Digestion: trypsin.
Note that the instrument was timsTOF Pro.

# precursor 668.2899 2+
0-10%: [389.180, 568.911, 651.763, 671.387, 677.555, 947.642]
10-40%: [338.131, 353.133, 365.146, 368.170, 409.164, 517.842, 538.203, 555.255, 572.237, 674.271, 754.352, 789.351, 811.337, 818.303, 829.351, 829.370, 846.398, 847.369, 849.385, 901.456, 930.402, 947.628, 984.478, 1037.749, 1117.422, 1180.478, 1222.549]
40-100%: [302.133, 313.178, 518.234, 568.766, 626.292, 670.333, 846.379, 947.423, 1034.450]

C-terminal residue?
R, that is, arginine.

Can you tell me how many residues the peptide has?
It contains 12 residues.

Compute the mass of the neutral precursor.
Result 1334.565 Da; calc: (m/z − 1.00728) × 2.

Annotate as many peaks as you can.
  555.255 y4
  626.292 y5 +A
  789.351 y6 +Y
  846.379 y7 +G
  947.423 y8 +T
  1034.450 y9 +S
  302.133 b3 +SDV
  829.351 y7-NH3
  930.402 y8-NH3
  572.237 b11-H2O^2
  409.164 int(STGY)

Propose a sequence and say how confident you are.
SDVSTGYAQDHR (99%)

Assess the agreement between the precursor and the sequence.
The error is -14.9 ppm, given a calculated m/z of 668.2998.

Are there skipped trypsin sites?
Count: 0.